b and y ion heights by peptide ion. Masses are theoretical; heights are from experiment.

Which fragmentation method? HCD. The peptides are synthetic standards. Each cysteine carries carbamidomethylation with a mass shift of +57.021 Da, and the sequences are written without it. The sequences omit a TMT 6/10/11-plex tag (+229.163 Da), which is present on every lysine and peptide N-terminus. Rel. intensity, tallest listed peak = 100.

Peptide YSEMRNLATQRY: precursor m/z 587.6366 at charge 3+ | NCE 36
mz 182.0812 | i 11 | annotation y1
mz 338.1823 | i 4 | annotation y2
mz 393.2336 | i 11 | annotation b1
mz 448.7285 | i 27 | annotation b5 2+
mz 466.2408 | i 7 | annotation y3
mz 480.2656 | i 22 | annotation b2
mz 505.7500 | i 16 | annotation b6 2+
mz 562.2920 | i 18 | annotation b7 2+
mz 567.2885 | i 31 | annotation y4
mz 576.8008 | i 78 | annotation y9 2+
mz 597.8105 | i 31 | annotation b8 2+
mz 609.3082 | i 100 | annotation b3
mz 638.3256 | i 49 | annotation y5
mz 648.3344 | i 24 | annotation b9 2+
mz 684.8381 | i 22 | annotation y11 2+
mz 712.3637 | i 36 | annotation b10 2+
mz 740.3486 | i 22 | annotation b4
mz 751.4097 | i 22 | annotation y6
mz 865.4526 | i 36 | annotation y7

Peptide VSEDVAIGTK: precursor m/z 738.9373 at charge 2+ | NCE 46
mz 329.2386 | i 30 | annotation b1
mz 376.2757 | i 18 | annotation y1
mz 416.2707 | i 13 | annotation b2
mz 477.3234 | i 8 | annotation y2
mz 534.3448 | i 22 | annotation y3
mz 545.3132 | i 12 | annotation b3
mz 647.4290 | i 9 | annotation y4
mz 660.3402 | i 100 | annotation b4
mz 718.4661 | i 6 | annotation y5
mz 759.4086 | i 24 | annotation b5
mz 817.5345 | i 2 | annotation y6
mz 830.4457 | i 17 | annotation b6
mz 943.5298 | i 2 | annotation b7

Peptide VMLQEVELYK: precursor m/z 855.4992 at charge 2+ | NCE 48
mz 329.2386 | i 100 | annotation b1
mz 376.2757 | i 27 | annotation y1
mz 460.2791 | i 71 | annotation b2
mz 539.3391 | i 15 | annotation y2
mz 573.3632 | i 26 | annotation b3
mz 652.4232 | i 6 | annotation y3
mz 701.4218 | i 20 | annotation b4
mz 781.4657 | i 2 | annotation y4
mz 830.4644 | i 19 | annotation b5
mz 929.5328 | i 4 | annotation b6
mz 1058.5753 | i 2 | annotation b7

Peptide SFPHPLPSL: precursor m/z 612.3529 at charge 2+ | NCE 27
mz 219.1339 | i 2 | annotation y2
mz 316.1867 | i 69 | annotation y3
mz 349.6948 | i 27 | annotation b4 2+
mz 398.2212 | i 16 | annotation b5 2+
mz 429.2708 | i 2 | annotation y4
mz 454.2554 | i 4 | annotation y8 2+
mz 454.7632 | i 100 | annotation b6 2+
mz 464.2707 | i 5 | annotation b2
mz 503.2896 | i 3 | annotation b7 2+
mz 526.3235 | i 14 | annotation y5
mz 546.8056 | i 6 | annotation b8 2+
mz 561.3234 | i 2 | annotation b3
mz 698.3823 | i 38 | annotation b4
mz 795.4351 | i 1 | annotation b5
mz 907.5036 | i 1 | annotation y8
mz 908.5192 | i 31 | annotation b6

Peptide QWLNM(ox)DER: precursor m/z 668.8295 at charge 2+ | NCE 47
mz 175.1190 | i 60 | annotation y1
mz 304.1616 | i 100 | annotation y2
mz 358.2288 | i 68 | annotation b1
mz 419.1885 | i 5 | annotation y3
mz 544.3081 | i 29 | annotation b2
mz 657.3922 | i 10 | annotation b3
mz 771.4351 | i 5 | annotation b4

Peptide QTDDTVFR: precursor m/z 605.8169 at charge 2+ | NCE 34
mz 175.1190 | i 76 | annotation y1
mz 322.1874 | i 8 | annotation y2
mz 358.2288 | i 29 | annotation b1
mz 421.2558 | i 5 | annotation y3
mz 459.2765 | i 7 | annotation b2
mz 522.3035 | i 100 | annotation y4
mz 574.3034 | i 49 | annotation b3
mz 637.3304 | i 47 | annotation y5
mz 689.3303 | i 71 | annotation b4
mz 752.3574 | i 4 | annotation y6
mz 790.3781 | i 27 | annotation b5
mz 853.4050 | i 13 | annotation y7
mz 889.4465 | i 27 | annotation b6
mz 1036.5149 | i 11 | annotation b7

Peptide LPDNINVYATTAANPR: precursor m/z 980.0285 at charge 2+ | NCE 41
mz 175.1190 | i 15 | annotation y1
mz 272.1717 | i 43 | annotation y2
mz 343.2543 | i 100 | annotation b1
mz 386.2146 | i 8 | annotation y3
mz 440.3070 | i 2 | annotation b2
mz 457.2518 | i 7 | annotation y4
mz 528.2889 | i 8 | annotation y5
mz 555.3340 | i 28 | annotation b3
mz 629.3365 | i 6 | annotation y6
mz 669.3769 | i 18 | annotation b4
mz 730.3842 | i 5 | annotation y7
mz 782.4610 | i 6 | annotation b5
mz 801.4213 | i 7 | annotation y8
mz 896.5039 | i 13 | annotation b6
mz 964.4847 | i 10 | annotation y9
mz 995.5723 | i 7 | annotation b7
mz 1063.5531 | i 5 | annotation y10
mz 1158.6356 | i 2 | annotation b8
mz 1177.5961 | i 6 | annotation y11
mz 1290.6801 | i 2 | annotation y12
mz 1404.7230 | i 3 | annotation y13

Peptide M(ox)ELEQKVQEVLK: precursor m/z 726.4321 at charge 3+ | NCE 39
mz 376.2757 | i 100 | annotation y1
mz 377.2056 | i 11 | annotation b1
mz 489.3598 | i 65 | annotation y2
mz 506.2482 | i 9 | annotation b2
mz 588.4282 | i 42 | annotation y3
mz 617.3493 | i 18 | annotation b6 2+
mz 619.3323 | i 6 | annotation b3
mz 651.4315 | i 21 | annotation y7 2+
mz 666.8835 | i 11 | annotation b7 2+
mz 715.4608 | i 35 | annotation y8 2+
mz 717.4708 | i 37 | annotation y4
mz 730.9128 | i 7 | annotation b8 2+
mz 748.3749 | i 6 | annotation b4
mz 779.9821 | i 17 | annotation y9 2+
mz 795.4341 | i 14 | annotation b9 2+
mz 836.5241 | i 25 | annotation y10 2+
mz 844.9683 | i 8 | annotation b10 2+
mz 845.5294 | i 38 | annotation y5
mz 876.4334 | i 4 | annotation b5
mz 901.0454 | i 23 | annotation y11 2+
mz 944.5978 | i 19 | annotation y6
mz 1802.0134 | i 3 | annotation b11

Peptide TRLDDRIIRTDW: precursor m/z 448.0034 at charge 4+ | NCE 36
mz 205.0972 | i 9 | annotation y1
mz 244.1631 | i 24 | annotation b2 2+
mz 300.7052 | i 2 | annotation b3 2+
mz 320.1241 | i 2 | annotation y2
mz 329.5242 | i 22 | annotation b6 3+
mz 331.2179 | i 9 | annotation b1
mz 358.2186 | i 100 | annotation b4 2+
mz 367.2189 | i 4 | annotation b7 3+
mz 404.9136 | i 4 | annotation b8 3+
mz 415.7321 | i 44 | annotation b5 2+
mz 456.9473 | i 2 | annotation b9 3+
mz 480.2747 | i 20 | annotation y7 2+
mz 490.6299 | i 5 | annotation b10 3+
mz 528.9722 | i 8 | annotation b11 3+
mz 537.7881 | i 39 | annotation y8 2+
mz 577.2729 | i 8 | annotation y4
mz 595.3016 | i 11 | annotation y9 2+
mz 606.8668 | i 5 | annotation b8 2+
mz 651.8437 | i 4 | annotation y10 2+
mz 690.3569 | i 16 | annotation y5
mz 715.4300 | i 5 | annotation b4
mz 803.4410 | i 13 | annotation y6
mz 830.4570 | i 4 | annotation b5

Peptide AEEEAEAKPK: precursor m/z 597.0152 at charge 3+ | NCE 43
mz 301.2073 | i 13 | annotation b1
mz 376.2757 | i 26 | annotation y1
mz 415.7968 | i 5 | annotation y3 2+
mz 430.2499 | i 21 | annotation b2
mz 451.3154 | i 16 | annotation y4 2+
mz 473.3285 | i 100 | annotation y2
mz 551.3552 | i 8 | annotation y6 2+
mz 559.2925 | i 14 | annotation b3
mz 615.8765 | i 6 | annotation y7 2+
mz 658.8585 | i 27 | annotation b8 2+
mz 680.3978 | i 8 | annotation y8 2+
mz 688.3351 | i 21 | annotation b4
mz 744.9191 | i 9 | annotation y9 2+
mz 759.3722 | i 11 | annotation b5
mz 830.5864 | i 4 | annotation y3
mz 888.4148 | i 22 | annotation b6
mz 901.6235 | i 6 | annotation y4
mz 959.4519 | i 15 | annotation b7

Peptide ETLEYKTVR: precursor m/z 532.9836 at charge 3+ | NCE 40
mz 175.1190 | i 100 | annotation y1
mz 274.1874 | i 9 | annotation y2
mz 359.2128 | i 28 | annotation b1
mz 366.7501 | i 2 | annotation y4 2+
mz 375.2350 | i 8 | annotation y3
mz 448.2818 | i 25 | annotation y5 2+
mz 460.2605 | i 36 | annotation b2
mz 512.8030 | i 4 | annotation y6 2+
mz 569.3451 | i 6 | annotation y7 2+
mz 573.3445 | i 27 | annotation b3
mz 611.8578 | i 37 | annotation b6 2+
mz 619.8690 | i 21 | annotation y8 2+
mz 662.3817 | i 23 | annotation b7 2+
mz 702.3871 | i 40 | annotation b4
mz 711.9159 | i 20 | annotation b8 2+
mz 732.4929 | i 3 | annotation y4
mz 865.4504 | i 8 | annotation b5
mz 895.5563 | i 5 | annotation y5
mz 1024.5989 | i 4 | annotation y6
mz 1137.6830 | i 2 | annotation y7
mz 1222.7084 | i 2 | annotation b6
mz 1238.7306 | i 5 | annotation y8

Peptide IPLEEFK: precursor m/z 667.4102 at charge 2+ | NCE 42
mz 343.2543 | i 100 | annotation b1
mz 376.2757 | i 44 | annotation y1
mz 440.3070 | i 4 | annotation b2
mz 496.2867 | i 2 | annotation y6 2+
mz 523.3442 | i 44 | annotation y2
mz 553.3911 | i 5 | annotation b3
mz 652.3867 | i 26 | annotation y3
mz 682.4337 | i 7 | annotation b4
mz 781.4293 | i 26 | annotation y4
mz 811.4763 | i 5 | annotation b5
mz 894.5134 | i 12 | annotation y5
mz 958.5447 | i 1 | annotation b6
mz 991.5662 | i 71 | annotation y6

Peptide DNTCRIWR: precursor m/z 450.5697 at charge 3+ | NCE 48
mz 175.1190 | i 100 | annotation y1
mz 315.6954 | i 2 | annotation y4 2+
mz 345.1971 | i 93 | annotation b1
mz 361.1983 | i 51 | annotation y2
mz 395.7107 | i 4 | annotation y5 2+
mz 438.7134 | i 12 | annotation b5 2+
mz 446.2345 | i 2 | annotation y6 2+
mz 459.2401 | i 48 | annotation b2
mz 474.2823 | i 31 | annotation y3
mz 495.2554 | i 4 | annotation b6 2+
mz 503.2560 | i 7 | annotation y7 2+
mz 560.2878 | i 13 | annotation b3
mz 720.3184 | i 8 | annotation b4